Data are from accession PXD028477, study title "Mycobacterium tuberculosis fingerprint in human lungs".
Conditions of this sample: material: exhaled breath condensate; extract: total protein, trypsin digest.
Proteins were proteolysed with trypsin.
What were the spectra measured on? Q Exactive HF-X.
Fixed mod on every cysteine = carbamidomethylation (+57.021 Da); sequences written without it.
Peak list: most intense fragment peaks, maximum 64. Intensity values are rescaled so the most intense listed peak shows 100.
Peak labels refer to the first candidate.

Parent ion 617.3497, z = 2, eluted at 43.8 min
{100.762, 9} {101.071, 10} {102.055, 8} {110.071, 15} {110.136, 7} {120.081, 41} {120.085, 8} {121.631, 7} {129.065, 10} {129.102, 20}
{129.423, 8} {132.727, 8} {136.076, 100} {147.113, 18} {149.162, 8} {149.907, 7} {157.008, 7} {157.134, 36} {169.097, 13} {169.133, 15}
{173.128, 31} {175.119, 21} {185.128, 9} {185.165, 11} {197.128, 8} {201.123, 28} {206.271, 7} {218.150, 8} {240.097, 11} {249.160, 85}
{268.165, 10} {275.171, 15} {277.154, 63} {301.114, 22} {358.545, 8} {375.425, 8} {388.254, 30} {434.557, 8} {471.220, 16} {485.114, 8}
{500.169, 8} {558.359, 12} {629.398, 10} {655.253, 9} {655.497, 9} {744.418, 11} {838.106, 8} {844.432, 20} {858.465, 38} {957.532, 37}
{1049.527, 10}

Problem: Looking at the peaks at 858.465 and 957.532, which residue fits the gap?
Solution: The gap comes to 99.067. The residue that fits is valine (V), residue mass 99.068.

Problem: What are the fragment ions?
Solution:
mz,ion
147.113,y1
275.171,y3
388.254,y4
558.359,y6
629.398,y7
744.418,y8
858.465,y9
957.532,y10
277.154,b2
129.102,y1-H2O
249.160,a2
101.071,internal AG-CO
129.065,internal AG
157.134,internal LA-CO
185.128,internal LA
301.114,internal NDA
136.076,imm. Y

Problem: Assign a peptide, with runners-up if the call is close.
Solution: YLVNDAAVLAGK 90%